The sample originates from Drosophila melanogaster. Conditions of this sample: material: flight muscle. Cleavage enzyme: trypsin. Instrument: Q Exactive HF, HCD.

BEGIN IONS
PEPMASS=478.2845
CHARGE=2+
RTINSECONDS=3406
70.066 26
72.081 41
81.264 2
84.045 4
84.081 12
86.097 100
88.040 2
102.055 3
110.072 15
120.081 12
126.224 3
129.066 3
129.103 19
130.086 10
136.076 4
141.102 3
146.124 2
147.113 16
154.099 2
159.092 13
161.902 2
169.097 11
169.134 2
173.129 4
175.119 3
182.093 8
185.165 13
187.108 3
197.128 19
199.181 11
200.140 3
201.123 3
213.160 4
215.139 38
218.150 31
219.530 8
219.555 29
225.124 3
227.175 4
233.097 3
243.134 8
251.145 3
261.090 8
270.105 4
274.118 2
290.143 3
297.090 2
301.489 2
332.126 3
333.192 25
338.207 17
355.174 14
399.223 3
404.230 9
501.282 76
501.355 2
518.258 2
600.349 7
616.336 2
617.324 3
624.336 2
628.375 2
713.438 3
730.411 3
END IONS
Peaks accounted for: 147.11 = y1, 333.19 = y2, 404.23 = y3, 501.28 = y4, 251.15 = y4²⁺, 600.35 = y5, 713.44 = y6, 243.13 = b2, 129.10 = y1-H2O, 130.09 = y1-NH3, 225.12 = b2-H2O, 338.21 = b3-H2O, 102.06 = a1, 215.14 = a2, 141.10 = internal-PA-CO, 169.10 = internal-PA, 169.13 = internal-VP-CO, 185.17 = internal-LV-CO, 197.13 = internal-VP, 199.18 = internal-IL-CO, 213.16 = internal-LV, 227.18 = internal-IL, 355.17 = internal-PAW, 70.07 = imm. P, 72.08 = imm. V, 84.05 = imm. E-H2O, 84.08 = imm. K-NH3, 86.10 = imm. L/I, 159.09 = imm. W
Proposed peptides:
1. EILVPAWK, 99%
Modifications: none | Theoretical neutral mass: 954.5539 Da | Error: +0.6 ppm | Share of listed intensity explained: 74% | Cleavages seen: 6 of 7 | Protein: IP17715p (Dmel\CG15615, A1ZAJ7) | Taxon: Drosophila melanogaster | Order taken from the database: E1-I2